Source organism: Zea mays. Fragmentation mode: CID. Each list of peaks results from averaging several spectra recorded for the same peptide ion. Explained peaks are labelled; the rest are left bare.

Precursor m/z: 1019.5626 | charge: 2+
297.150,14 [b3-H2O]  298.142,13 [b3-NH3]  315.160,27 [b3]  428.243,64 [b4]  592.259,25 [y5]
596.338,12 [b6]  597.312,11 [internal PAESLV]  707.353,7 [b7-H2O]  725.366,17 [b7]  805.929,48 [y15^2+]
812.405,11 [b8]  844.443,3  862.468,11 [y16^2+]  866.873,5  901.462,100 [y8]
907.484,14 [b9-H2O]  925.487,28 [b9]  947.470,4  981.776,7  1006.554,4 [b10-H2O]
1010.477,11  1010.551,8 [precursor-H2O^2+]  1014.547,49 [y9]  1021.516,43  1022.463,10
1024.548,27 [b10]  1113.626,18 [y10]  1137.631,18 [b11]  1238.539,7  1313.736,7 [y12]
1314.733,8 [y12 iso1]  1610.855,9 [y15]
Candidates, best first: {"VSQIPAESLVLPVISTNDR": 0.99}
PTMs: none; Chemical formula: C89H152N24O30; Calculated mass: 2037.1106 Da; Matched intensity: 86%